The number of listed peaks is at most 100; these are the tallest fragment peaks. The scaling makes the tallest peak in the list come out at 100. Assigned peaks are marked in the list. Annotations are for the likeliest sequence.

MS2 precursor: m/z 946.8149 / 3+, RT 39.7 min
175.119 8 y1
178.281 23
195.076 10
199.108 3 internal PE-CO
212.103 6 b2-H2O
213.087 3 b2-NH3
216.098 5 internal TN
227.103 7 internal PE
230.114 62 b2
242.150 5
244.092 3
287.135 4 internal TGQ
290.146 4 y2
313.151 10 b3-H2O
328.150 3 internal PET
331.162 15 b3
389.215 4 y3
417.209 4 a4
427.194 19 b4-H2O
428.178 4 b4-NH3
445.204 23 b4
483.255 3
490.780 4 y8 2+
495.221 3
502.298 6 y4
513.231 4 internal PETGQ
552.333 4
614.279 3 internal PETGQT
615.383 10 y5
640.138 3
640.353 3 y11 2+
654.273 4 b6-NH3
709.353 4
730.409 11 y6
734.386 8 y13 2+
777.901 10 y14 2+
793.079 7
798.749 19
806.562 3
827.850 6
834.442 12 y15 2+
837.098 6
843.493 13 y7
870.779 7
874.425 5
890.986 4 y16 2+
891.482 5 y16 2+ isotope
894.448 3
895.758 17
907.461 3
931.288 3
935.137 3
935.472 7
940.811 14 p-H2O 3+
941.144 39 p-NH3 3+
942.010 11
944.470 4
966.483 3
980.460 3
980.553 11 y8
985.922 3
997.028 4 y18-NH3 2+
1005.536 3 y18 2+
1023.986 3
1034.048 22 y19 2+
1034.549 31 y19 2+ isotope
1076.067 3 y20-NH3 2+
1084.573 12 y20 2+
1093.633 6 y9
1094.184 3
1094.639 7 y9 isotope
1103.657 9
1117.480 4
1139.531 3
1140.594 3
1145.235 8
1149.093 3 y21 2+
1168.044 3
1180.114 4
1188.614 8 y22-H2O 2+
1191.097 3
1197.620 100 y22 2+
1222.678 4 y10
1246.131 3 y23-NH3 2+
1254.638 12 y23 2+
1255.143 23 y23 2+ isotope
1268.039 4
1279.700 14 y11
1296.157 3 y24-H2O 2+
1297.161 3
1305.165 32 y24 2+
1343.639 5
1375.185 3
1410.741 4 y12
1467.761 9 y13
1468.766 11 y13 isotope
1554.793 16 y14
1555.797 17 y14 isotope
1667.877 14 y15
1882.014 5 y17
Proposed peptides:
1. TQTNPETGQTIISGMGELHLDIIVDR: 0.99
Modified residues: none; Error: -0.0 ppm; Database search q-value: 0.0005; Protein match: Elongation factor G (fusA, P80868); Species: Bacillus subtilis; Neutral mass: 2837.423 Da; Order not shown by the fragments: T1-Q2

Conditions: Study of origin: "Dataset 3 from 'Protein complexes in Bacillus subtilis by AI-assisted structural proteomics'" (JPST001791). The sample is from Bacillus subtilis subsp. subtilis str. 168. Sample details: strain: 168; material: cells, soluble proteome; treatment: in-cell crosslinking with DSSO; extract: crosslinked peptides enriched by cation exchange and size exclusion chromatography. The enzyme used for digestion was trypsin. Measurements were performed with Orbitrap Fusion Lumos as the instrument.